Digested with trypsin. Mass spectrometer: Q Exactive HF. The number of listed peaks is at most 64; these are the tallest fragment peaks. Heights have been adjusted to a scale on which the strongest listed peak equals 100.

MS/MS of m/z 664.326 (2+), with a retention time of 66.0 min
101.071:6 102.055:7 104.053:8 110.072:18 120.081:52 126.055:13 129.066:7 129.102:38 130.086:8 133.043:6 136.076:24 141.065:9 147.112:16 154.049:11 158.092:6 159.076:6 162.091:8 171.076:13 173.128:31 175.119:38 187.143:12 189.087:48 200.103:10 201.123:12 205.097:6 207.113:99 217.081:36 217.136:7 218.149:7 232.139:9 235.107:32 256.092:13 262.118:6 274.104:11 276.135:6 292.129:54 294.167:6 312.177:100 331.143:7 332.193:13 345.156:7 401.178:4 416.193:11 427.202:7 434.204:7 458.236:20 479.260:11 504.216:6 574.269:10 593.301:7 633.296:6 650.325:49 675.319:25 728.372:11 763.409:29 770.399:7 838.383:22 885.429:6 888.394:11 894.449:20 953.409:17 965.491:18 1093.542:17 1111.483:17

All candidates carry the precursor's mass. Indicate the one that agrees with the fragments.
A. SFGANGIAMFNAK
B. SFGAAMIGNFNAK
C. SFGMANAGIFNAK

SFGAAMIGNFNAK (B). In terms of matched b and y ions, the counts are 8 for A, 13 for B and 7 for C.

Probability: 0.99
Annotated peaks: a2+ = 207.11 | b3+ = 292.13 | F immonium = 120.08 | y6+ = 650.33 | y1-H2O+ = 129.10 | b2+ = 235.11 | y7+ = 763.41 | y8+ = 894.45 | y9+ = 965.49 | y11+ = 1093.54 | y1+ = 147.11 | y3+ = 332.19 | y2-NH3+ = 201.12 | y4+ = 479.26 | b5-H2O+ = 416.19 | GAA internal = 200.10 | y1-NH3+ = 130.09 | M immonium = 104.05 | b4-H2O+ = 345.16 | y5+ = 593.30 | y2+ = 218.15 | GA internal = 129.07 | GAAM internal = 331.14 | b5+ = 434.20 | GA-CO internal = 101.07 | FG internal = 205.10 | FGA internal = 276.14 | y6-NH3+ = 633.30 | NF internal = 262.12